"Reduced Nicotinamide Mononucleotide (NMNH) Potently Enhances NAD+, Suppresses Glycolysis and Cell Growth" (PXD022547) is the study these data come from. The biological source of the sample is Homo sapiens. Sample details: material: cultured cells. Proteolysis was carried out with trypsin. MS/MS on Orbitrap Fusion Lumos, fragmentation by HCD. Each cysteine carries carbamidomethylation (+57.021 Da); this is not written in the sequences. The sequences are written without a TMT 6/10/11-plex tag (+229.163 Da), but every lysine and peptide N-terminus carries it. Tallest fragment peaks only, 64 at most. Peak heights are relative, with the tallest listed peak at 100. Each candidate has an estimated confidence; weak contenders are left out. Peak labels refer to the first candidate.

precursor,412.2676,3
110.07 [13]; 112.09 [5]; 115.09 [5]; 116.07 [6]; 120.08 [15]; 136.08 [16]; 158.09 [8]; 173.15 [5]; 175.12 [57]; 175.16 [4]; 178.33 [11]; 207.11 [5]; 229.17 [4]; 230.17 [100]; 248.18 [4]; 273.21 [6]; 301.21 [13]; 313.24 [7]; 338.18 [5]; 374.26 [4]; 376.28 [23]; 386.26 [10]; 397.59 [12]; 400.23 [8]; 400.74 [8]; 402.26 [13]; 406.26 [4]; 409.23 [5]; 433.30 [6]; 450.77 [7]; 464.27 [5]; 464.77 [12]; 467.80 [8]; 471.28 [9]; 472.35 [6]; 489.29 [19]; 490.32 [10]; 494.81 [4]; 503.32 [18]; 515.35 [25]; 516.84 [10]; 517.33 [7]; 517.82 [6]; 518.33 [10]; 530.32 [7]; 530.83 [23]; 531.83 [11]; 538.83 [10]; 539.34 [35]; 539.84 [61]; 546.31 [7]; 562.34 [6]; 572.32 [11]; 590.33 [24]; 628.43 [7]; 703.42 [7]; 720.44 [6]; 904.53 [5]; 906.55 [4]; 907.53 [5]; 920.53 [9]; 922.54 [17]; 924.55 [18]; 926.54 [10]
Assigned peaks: {"175.12": "y1", "467.80": "y6²⁺", "301.21": "b1", "402.26": "b2", "489.29": "b3", "590.33": "b4", "703.42": "b5", "158.09": "y1-NH3", "515.35": "y2-NH3", "628.43": "y3-NH3", "471.28": "b3-H2O", "572.32": "b4-H2O", "273.21": "a1", "374.26": "a2", "562.34": "a4", "406.26": "parent-H2O³⁺", "112.09": "imm(R-NH3)", "230.17": "intact tag"}
Proposed peptides:
#1 ATSTIKR: almost certain
Precursor error: -0.1 ppm; Explained intensity: 40%; Bonds covered: 6 of 6; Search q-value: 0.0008; From protein: Transcription termination factor 1 (TTF1, Q15361); Location: 509-515; Organism: Homo sapiens; Measured neutral mass: 1233.781 Da; Order not shown by the fragments: none